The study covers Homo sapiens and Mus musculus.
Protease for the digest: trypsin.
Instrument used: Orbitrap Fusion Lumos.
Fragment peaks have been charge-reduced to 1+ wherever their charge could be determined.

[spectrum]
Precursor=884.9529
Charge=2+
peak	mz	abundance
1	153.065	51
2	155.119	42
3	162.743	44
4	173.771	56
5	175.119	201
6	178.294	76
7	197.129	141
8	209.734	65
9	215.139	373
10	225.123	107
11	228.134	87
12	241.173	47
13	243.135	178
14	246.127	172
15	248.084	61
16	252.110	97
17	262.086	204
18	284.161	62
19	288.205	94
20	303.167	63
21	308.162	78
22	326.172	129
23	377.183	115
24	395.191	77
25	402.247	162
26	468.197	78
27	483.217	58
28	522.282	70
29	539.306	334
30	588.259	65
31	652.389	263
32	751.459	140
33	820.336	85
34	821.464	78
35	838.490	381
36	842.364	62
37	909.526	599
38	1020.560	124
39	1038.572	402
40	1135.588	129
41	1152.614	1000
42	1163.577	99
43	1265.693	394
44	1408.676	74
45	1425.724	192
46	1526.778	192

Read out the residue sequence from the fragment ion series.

The precursor at m/z 884.9529 with charge 2+ has a neutral mass of 1767.891 Da.

The y ladder begins at 19.018 (water plus a proton) and is read from the C-terminus:
y1 175.119: +156.101 = R
y2 288.205: +113.086 = L/I
y3 402.247: +114.042 = N
y4 539.306: +137.059 = H
y5 652.389: +113.083 = L/I
y6 751.459: +99.070 = V
y7 838.490: +87.031 = S
y8 909.526: +71.036 = A
y9 1038.572: +129.046 = E
y10 1152.614: +114.042 = N
y11 1265.693: +113.079 = L/I
y12 1425.724: +160.031 = C(+57.02)
y13 1526.778: +101.054 = T
From: last y ion; to: whole peptide (MH+); difference: 242.12 = a gap (could be E + L/I, or K + N, or N + Q, in either order)

So far the sequence reads [242.12 Da]TC(cam)LNEASVLHNLR, with masses in place of the unread parts. L stands for leucine or isoleucine, which have the same mass.

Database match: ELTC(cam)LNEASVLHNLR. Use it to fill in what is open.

EL weighs 242.127, for the gap of 242.12.
The peptide's calculated mass is 1767.894 Da.

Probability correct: 0.99
What each peak is: 175.119 y1+, 288.205 y2+, 402.247 y3+, 539.306 y4+, 652.389 y5+, 751.459 y6+, 838.490 y7+, 909.526 y8+, 1038.572 y9+, 1152.614 y10+, 1265.693 y11+, 1425.724 y12+, 1526.778 y13+, 243.135 b2+, 522.282 y4-NH3+, 821.464 y7-NH3+, 1020.560 y9-H2O+, 1135.588 y10-NH3+, 225.123 b2-H2O+, 326.172 b3-H2O+, 215.139 a2+, 228.134 internal LN, 252.110 internal HN, 262.086 internal TC(cam)